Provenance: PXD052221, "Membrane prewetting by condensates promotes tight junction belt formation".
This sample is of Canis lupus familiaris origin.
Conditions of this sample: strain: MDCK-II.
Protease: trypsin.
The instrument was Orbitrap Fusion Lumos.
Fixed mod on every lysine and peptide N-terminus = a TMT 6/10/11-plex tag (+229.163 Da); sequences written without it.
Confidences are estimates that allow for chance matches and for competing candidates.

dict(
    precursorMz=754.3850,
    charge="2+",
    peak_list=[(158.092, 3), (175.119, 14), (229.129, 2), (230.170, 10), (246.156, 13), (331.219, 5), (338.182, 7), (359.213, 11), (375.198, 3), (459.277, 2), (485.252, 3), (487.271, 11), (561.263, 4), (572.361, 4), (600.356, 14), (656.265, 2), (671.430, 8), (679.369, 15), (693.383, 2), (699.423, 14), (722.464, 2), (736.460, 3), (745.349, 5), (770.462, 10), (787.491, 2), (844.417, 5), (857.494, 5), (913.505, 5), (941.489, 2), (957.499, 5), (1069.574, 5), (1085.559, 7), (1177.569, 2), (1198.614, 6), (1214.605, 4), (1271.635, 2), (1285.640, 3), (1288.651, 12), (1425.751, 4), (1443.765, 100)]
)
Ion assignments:
- 175.12: y1 +R
- 246.16: y2 +A
- 375.20: y3 +E
- 359.21: b1 +E
- 487.27: b2 +Q
- 600.36: b3 +L
- 699.42: b4 +V
- 770.46: b5 +A
- 857.49: b6 +S
- 158.09: y1-NH3
- 229.13: y2-NH3
- 745.35: y7-CH4SO
- 844.42: y8-CH4SO
- 957.50: y9-CH4SO
- 1085.56: y10-CH4SO
- 1069.57: b8-CH4SO
- 1198.61: b9-CH4SO
- 331.22: a1
- 459.28: a2
- 572.36: a3
- 671.43: a4
- 230.17: tag ion
Top candidate: EQLVASM[Oxidation]EEAR
P(correct): 99%
Not ruled out: none in contention
Modified residues: oxidation on M7
Elemental formula: C59[13C]4H107N16[15N]O23S
Precursor mass error: +0.2 ppm
Matched intensity: 48%
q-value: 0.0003
Neutral mass: 1506.755 Da